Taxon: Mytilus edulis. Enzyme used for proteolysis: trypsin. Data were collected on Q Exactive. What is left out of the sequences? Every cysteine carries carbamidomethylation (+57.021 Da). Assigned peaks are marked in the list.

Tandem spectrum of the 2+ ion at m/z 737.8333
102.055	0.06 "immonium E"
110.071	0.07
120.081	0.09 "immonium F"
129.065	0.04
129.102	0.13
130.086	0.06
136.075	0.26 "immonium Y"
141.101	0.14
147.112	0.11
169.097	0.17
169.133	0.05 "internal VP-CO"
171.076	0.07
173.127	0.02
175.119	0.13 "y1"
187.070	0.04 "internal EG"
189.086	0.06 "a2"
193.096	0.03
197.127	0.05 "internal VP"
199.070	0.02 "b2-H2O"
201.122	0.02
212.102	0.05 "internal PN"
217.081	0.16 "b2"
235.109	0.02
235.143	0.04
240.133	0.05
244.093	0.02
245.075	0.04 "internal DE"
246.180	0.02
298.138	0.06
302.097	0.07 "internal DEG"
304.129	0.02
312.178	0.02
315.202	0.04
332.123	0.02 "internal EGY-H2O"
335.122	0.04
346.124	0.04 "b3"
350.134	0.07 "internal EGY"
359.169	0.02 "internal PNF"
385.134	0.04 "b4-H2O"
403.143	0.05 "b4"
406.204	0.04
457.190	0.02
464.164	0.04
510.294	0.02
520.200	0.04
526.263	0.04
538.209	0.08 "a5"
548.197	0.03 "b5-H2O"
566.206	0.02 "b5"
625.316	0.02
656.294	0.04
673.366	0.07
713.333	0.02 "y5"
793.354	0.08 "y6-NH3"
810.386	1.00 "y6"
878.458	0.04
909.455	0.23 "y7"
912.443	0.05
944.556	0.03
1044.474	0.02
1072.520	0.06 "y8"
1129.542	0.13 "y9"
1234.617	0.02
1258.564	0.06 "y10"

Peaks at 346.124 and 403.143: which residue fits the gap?
The difference is 57.019, which corresponds to glycine (G), residue mass 57.021.

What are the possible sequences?
TDEGYVPNFNYR 99%

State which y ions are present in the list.
y1, y5, y6, y7, y8, y9 and y10.